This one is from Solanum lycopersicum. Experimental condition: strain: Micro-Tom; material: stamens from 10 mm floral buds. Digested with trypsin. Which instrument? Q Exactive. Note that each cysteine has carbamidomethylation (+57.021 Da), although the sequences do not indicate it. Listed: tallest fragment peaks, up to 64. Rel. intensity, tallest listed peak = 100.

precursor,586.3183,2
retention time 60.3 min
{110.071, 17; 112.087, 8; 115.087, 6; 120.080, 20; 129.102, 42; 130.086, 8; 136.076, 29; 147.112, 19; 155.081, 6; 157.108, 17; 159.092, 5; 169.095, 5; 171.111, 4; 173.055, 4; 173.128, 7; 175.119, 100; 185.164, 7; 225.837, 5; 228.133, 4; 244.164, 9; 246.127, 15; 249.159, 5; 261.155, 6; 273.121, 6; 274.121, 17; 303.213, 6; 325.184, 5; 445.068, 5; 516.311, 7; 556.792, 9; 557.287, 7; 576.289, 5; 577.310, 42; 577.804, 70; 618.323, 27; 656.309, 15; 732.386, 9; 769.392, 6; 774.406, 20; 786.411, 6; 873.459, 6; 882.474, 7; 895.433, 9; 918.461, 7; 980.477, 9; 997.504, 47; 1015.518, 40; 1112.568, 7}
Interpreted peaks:
y1: 175.119
y4: 516.311
y6: 732.386
y7: 918.461
y8: 1015.518
b5: 656.309
b6: 769.392
b7: 882.474
b8: 997.504
y1-H2O: 157.108
y2-NH3: 273.121
b8-NH3: 980.477
precursor-H2O++: 577.310
precursor-NH3++: 577.804
R-NH3 immonium: 112.087
W immonium: 159.092
Peptide candidates: {"RPWSELLDR": "strong"}
Molecular formula: C52H82N16O15
Matched intensity: 53%
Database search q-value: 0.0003
Source protein: PRA1 family protein (LOC101266253, A0A3Q7HZM8)
Position in protein: 48-56
Protein's organism: Solanum lycopersicum
Precursor neutral mass: 1170.622 Da
Order taken from the database: S4-E5